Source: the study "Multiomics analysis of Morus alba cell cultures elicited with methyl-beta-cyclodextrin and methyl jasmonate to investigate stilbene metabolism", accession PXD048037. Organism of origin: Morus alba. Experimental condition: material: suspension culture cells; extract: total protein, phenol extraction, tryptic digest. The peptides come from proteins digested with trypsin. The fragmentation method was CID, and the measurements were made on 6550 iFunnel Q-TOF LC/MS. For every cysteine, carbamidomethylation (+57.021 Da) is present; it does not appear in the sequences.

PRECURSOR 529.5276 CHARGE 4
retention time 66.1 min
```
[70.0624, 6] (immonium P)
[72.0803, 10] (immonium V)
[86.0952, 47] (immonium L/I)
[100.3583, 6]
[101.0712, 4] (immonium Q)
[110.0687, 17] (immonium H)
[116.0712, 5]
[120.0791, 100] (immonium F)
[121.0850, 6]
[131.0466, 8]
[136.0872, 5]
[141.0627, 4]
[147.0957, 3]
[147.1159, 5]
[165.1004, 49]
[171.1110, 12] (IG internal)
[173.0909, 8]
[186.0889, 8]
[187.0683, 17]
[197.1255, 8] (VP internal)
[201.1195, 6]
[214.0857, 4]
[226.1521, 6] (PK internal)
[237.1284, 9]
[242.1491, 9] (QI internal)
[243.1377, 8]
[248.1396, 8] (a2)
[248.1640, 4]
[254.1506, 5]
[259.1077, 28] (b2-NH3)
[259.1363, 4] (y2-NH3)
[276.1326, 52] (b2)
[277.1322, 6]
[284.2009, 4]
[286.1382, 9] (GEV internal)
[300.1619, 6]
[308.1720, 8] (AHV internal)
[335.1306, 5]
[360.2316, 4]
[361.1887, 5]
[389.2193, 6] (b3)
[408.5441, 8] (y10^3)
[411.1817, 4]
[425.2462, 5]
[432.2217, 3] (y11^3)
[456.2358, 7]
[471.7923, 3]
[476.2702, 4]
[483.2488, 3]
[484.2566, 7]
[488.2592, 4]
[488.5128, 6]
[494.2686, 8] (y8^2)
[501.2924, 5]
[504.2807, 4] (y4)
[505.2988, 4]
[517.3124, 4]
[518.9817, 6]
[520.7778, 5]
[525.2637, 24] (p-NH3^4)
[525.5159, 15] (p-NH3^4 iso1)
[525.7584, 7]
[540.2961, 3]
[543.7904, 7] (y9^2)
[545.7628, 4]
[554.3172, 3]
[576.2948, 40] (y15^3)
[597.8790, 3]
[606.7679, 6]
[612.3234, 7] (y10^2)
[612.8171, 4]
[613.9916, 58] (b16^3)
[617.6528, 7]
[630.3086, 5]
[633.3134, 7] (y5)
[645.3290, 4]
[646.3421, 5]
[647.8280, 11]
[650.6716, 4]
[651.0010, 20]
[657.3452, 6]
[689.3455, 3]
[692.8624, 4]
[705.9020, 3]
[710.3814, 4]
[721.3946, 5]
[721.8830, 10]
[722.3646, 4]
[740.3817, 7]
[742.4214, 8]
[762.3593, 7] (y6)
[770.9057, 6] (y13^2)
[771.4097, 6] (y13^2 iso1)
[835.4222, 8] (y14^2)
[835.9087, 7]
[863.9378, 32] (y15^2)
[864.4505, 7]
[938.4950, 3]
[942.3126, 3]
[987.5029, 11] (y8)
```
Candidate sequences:
* FQIGEVFAHVPKEEVETR: 99%
Matched intensity: 58%
Bond coverage: 12 of 17
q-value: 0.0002
Measured neutral mass: 2114.081 Da
Order not fixed by the main ion series: F1-Q2, V6-F7, P11-K12, V15-E16, T17-R18